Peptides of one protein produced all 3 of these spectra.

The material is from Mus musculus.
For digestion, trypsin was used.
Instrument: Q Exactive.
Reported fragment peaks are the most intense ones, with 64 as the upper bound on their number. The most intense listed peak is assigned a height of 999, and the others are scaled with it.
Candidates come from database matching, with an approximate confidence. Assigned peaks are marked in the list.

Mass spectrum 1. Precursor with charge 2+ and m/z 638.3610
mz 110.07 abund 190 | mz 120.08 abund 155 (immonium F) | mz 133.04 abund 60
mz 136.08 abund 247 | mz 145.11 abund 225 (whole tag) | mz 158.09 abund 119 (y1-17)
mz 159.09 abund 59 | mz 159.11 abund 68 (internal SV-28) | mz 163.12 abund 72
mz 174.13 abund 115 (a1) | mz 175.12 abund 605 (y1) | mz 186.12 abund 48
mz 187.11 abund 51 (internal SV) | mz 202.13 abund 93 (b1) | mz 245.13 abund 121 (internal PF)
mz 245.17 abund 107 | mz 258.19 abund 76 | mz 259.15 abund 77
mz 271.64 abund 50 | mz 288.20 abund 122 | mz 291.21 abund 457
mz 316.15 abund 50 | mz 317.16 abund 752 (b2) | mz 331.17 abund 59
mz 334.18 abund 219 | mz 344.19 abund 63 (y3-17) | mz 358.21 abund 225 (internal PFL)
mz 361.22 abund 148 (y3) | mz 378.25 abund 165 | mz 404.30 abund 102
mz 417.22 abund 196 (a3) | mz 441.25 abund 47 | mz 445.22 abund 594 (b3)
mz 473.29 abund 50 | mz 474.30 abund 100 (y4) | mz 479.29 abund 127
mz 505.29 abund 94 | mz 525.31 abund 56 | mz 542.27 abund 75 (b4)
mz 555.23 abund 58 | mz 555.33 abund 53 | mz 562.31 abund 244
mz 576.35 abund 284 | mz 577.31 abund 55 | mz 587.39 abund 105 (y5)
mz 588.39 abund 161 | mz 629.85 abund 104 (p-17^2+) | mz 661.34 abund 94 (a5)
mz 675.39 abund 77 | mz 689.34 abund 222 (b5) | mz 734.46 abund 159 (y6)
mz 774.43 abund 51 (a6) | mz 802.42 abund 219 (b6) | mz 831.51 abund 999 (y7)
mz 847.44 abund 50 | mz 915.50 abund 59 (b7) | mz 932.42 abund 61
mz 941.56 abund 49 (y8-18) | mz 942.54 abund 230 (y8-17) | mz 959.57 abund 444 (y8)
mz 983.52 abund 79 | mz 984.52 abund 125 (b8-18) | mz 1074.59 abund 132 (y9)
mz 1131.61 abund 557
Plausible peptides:
1. (itraq4)-GDQPFLISVR (confident)

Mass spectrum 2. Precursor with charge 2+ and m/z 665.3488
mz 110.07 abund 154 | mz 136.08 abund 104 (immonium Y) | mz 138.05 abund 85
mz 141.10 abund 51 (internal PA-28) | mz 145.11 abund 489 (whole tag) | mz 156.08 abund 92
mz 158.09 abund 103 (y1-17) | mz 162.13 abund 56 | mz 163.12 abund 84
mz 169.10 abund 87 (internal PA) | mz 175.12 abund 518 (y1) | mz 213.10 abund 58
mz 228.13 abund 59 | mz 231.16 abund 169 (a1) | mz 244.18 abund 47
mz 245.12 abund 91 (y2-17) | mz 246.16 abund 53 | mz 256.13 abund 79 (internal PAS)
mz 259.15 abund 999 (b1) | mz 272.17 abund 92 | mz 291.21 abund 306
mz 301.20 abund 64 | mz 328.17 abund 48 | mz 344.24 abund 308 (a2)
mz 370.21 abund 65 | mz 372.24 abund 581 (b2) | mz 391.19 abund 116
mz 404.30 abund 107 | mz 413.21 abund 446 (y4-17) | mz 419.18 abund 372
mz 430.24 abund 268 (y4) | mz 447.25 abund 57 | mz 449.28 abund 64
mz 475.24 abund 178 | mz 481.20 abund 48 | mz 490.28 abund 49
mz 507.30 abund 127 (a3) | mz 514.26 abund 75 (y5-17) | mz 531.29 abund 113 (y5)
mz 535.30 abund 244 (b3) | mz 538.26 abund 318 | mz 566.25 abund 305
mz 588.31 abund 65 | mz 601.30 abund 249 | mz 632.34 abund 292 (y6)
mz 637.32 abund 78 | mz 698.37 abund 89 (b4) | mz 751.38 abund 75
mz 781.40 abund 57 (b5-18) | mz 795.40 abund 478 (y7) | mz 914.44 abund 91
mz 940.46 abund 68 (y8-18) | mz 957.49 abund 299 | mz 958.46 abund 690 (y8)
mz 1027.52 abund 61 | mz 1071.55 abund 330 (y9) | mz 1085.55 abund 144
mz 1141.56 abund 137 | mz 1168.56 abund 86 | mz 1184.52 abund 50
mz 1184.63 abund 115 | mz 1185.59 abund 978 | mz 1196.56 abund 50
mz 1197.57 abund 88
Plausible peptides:
1. (itraq4)-NIYYTTPASR (confident)

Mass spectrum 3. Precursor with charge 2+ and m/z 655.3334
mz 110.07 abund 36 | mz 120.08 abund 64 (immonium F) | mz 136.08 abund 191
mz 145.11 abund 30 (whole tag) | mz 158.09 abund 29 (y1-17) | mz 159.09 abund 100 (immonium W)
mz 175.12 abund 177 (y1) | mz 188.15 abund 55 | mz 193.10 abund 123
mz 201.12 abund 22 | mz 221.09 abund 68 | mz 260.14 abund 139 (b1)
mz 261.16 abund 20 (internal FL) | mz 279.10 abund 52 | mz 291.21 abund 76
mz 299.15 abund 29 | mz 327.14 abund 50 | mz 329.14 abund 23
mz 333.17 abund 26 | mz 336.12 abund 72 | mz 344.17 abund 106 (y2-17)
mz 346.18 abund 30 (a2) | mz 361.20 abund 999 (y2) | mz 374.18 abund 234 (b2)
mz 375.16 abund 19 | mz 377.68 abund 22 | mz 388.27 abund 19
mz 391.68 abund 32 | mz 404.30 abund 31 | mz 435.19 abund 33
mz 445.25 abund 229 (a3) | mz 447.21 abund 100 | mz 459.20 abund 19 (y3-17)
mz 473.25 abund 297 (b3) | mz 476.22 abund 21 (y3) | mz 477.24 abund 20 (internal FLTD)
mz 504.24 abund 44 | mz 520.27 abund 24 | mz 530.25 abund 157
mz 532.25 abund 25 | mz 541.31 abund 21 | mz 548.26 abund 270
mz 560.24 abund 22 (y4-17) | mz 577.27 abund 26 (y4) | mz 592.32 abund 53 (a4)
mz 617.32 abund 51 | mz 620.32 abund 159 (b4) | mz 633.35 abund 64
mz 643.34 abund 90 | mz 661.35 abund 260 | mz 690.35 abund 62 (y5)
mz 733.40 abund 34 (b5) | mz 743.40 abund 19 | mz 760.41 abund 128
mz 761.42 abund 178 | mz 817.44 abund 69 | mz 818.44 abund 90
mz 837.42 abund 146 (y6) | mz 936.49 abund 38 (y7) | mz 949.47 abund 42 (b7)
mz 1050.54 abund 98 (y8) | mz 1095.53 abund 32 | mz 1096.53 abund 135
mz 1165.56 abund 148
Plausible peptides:
1. (itraq4)-DNVFLTDWR (confident)

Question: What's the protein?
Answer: Low-density lipoprotein receptor-related protein 2 (Lrp2, A2ARV4).